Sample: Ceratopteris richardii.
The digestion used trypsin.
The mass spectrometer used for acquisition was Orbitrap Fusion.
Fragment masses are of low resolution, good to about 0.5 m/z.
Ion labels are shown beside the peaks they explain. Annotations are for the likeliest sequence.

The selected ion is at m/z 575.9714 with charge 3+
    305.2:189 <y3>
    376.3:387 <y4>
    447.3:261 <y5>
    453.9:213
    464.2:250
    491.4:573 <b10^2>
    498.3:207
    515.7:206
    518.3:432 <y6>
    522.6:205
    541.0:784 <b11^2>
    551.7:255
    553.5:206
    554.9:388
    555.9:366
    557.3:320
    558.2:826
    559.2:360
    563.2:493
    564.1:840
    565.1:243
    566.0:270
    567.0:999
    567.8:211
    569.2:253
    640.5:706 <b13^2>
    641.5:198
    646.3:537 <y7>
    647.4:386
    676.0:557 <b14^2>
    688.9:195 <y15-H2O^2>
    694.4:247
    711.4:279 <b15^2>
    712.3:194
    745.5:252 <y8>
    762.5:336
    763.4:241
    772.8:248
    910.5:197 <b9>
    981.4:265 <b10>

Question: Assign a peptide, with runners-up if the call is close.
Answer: LAM(ox)VGAFGFAVQAAATGK
Confidence: 0.99

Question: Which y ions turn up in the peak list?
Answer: y3, y4, y5, y6, y7 and y8.

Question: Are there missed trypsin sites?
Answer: Zero missed sites.

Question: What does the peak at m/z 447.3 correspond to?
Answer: For m/z 447.3, the assignment is y5: the last 5 residues (AATGK), charge 1+.

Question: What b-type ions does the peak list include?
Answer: b9, b10, b11, b13, b14 and b15.